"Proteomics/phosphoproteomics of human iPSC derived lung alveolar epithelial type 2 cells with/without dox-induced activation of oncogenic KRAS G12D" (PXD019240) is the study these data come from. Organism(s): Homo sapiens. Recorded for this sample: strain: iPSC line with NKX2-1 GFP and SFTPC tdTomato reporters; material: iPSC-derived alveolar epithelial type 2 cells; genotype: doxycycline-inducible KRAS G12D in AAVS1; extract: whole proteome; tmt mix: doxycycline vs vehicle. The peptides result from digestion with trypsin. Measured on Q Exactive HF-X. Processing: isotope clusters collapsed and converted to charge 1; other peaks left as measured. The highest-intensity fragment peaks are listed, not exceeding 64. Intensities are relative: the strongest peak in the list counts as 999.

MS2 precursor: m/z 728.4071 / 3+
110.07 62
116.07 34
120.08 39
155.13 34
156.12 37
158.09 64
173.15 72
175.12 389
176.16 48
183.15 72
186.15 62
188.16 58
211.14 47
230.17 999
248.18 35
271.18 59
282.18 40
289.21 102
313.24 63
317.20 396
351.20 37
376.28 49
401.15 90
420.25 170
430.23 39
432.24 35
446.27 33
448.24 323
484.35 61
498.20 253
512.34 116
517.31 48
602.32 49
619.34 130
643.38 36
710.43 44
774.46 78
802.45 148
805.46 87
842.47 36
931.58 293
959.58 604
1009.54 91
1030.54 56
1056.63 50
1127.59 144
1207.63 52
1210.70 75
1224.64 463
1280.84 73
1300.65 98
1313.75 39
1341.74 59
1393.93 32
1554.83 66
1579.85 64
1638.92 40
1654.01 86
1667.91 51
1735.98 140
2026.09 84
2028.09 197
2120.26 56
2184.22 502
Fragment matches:
175.12  y1+
446.27  y4+
517.31  y5+
842.47  y8+
1030.54  y10+
1127.59  y11+
1224.64  y12+
1638.92  y14+
1735.98  y15+
317.20  b1+
448.24  b2+
602.32  b4+
959.58  b5+
1056.63  b6+
1210.70  b8+
1341.74  b9+
158.09  y1-NH3+
271.18  y2-NH3+
710.43  y7-NH3+
1207.63  y12-NH3+
430.23  b2-H2O+
289.21  a1+
420.25  a2+
931.58  a5+
1313.75  a9+
183.15  internal PI-CO
211.14  internal PI
282.18  internal PIA
401.15  internal PGMD
498.20  internal PPGMD
512.34  internal PGK(+229.16)
643.38  internal MPGK(+229.16)
230.17  whole tag
Proposed sequence: (+229.16)-SMPGK(+229.16)PPGMDPIASALR, near certain
Molecular formula: C90[13C]8H165N23[15N]2O26S2; Monoisotopic mass: 2182.2008 Da; Mass error: -0.6 ppm; Backbone bonds with an ion: 12 of 16; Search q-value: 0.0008; Measured neutral mass: 2182.199 Da